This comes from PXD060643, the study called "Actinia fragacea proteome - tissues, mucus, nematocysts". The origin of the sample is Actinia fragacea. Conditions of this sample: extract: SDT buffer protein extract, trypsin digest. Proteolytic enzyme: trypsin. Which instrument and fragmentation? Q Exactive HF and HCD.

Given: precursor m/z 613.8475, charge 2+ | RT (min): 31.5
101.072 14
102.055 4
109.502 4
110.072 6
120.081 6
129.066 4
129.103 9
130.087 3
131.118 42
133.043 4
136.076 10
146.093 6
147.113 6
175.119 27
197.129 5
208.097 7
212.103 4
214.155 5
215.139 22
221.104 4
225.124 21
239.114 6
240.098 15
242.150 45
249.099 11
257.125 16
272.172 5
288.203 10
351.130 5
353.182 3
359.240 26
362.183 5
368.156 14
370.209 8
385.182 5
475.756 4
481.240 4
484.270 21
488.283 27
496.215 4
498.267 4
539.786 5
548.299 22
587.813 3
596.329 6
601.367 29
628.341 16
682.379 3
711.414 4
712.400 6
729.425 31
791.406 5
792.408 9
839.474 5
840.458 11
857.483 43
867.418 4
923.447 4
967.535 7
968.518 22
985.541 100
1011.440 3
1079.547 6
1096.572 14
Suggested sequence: LQQQQLEALR, 0.99
Molecular formula: C52H91N17O17; Calculated mass: 1225.6779 Da; Precursor error: +2.1 ppm; Cleavages seen: 8 of 9; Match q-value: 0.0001; Cleavage: one end was not made by the enzyme
Marked peaks: 101.072 (immonium Q), 102.055 (immonium E), 175.119 (y1), 214.155 (a2), 225.124 (b2-NH3), 242.150 (b2), 257.125 (internal QQ), 288.203 (y2), 353.182 (b3-NH3), 359.240 (y3), 370.209 (b3), 385.182 (internal QQQ), 481.240 (b4-NH3), 484.270 (y8-H2O²⁺), 488.283 (y4), 498.267 (b4), 548.299 (y9-H2O²⁺), 601.367 (y5), 711.414 (y6-H2O), 712.400 (y6-NH3), 729.425 (y6), 839.474 (y7-H2O), 840.458 (y7-NH3), 857.483 (y7), 967.535 (y8-H2O), 968.518 (y8-NH3), 985.541 (y8), 1096.572 (y9-NH3)